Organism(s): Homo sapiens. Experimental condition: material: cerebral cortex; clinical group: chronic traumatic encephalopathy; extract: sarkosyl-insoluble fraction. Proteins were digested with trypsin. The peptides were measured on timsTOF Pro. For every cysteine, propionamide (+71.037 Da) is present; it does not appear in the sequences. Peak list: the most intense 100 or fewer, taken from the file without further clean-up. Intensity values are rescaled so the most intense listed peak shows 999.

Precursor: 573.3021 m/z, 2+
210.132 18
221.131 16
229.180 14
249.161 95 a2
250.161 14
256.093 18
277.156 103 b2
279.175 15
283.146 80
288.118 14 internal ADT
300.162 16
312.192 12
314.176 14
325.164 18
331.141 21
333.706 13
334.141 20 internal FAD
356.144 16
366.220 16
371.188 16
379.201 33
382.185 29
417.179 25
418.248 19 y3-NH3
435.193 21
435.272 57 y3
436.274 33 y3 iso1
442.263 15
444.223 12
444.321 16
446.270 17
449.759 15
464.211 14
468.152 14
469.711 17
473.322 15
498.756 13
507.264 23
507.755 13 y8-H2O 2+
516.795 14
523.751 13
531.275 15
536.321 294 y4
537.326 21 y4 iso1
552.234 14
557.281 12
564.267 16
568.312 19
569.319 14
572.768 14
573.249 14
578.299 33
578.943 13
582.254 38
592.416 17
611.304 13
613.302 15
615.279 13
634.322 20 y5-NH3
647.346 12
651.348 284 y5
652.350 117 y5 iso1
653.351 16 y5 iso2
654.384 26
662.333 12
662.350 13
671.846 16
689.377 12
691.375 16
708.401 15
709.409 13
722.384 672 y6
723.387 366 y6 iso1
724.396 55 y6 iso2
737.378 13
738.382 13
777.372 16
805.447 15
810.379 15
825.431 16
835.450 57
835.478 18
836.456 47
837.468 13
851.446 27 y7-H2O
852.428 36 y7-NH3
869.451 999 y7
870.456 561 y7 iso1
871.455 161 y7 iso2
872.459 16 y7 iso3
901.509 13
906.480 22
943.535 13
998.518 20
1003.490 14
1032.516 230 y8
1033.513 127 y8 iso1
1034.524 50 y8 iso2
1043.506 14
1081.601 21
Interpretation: LYFADTFLR
ID confidence: high, 99%
Modified residues: none
Elemental formula: C56H80N12O14
Precursor error: -1.8 ppm
Cleavages seen: 6 of 8
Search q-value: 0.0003
Observed mass: 1144.590 Da
Specificity: one end was not made by the enzyme
Residues the ladder does not order: F7-R9